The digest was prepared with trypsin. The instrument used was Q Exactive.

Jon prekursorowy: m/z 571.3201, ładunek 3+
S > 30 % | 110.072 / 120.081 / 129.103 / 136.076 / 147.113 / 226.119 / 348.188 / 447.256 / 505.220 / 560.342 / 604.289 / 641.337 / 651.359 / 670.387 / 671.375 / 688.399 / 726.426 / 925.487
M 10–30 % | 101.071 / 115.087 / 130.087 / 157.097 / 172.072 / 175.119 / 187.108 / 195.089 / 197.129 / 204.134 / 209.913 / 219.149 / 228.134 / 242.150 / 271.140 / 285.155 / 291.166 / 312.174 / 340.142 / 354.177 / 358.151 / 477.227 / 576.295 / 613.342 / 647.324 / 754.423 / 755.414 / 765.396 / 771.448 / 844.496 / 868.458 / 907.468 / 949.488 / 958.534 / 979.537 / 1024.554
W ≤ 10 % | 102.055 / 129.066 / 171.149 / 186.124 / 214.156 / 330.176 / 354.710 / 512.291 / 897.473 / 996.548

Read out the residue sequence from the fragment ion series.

The precursor is at m/z 571.3201, its charge is 3+, and its neutral mass is 1710.938 Da.

y ions: C-terminus first, starting mass water plus a proton (19.018):
y1 147.113: +128.095 = K
y2 204.134: +57.021 = G
y3 291.166: +87.032 = S
y4 348.188: +57.022 = G
y5 447.256: +99.068 = V
y6 560.342: +113.086 = L/I
y7 688.399: +128.057 = Q
y? 844.496: +156.097 = perhaps R, or G + V (order unknown)
y? 958.534: +114.038 = N
Step from the final y ion to the whole peptide (MH+): 753.41 = a stretch of undetermined residues

From a start of one proton (1.007), the b ions read from the N-terminal end:
b? 129.066: +128.059 = perhaps Q, or A + G (order unknown)
b? 242.150: +113.084 = L/I
b? 512.291: +270.141 = perhaps N + R (order unknown)
b? 641.337: +129.046 = E
b? 754.423: +113.086 = L/I
b? 868.458: +114.035 = N
b? 925.487: +57.029 = G
b? 1024.554: +99.067 = V

Putting the steps together: <128.059>L<270.141>ELNGVQLVGSGK. This is not a full sequence. Leu and Ile weigh the same, so both are written L.

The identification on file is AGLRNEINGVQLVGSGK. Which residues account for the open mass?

128.059 = AG (calculated 128.059)
270.141 = RN (calculated 270.144)
Calculated mass 1710.938 Da; observed 1710.938 Da.

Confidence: 99%
Fragment annotation: a2 at 101.071; immonium E at 102.055; b2 at 129.066; y1-18 at 129.103; y1-17 at 130.087; y1 at 147.113; int GV at 157.097; int NG at 172.072; y2-18 at 186.124; y2-17 at 187.108; y2 at 204.134; a3 at 214.156; int IN at 228.134; b3 at 242.150; int NGV at 271.140; int ING at 285.155; y3 at 291.166; y4-18 at 330.176; y4 at 348.188; y5 at 447.256; b5 at 512.291; y6 at 560.342; a6 at 613.342; b6 at 641.337; y7-18 at 670.387; y7-17 at 671.375; y7 at 688.399; a7 at 726.426; b7 at 754.423; y9 at 844.496; b8 at 868.458; b9-18 at 907.468; b9 at 925.487; y10 at 958.534; b10 at 1024.554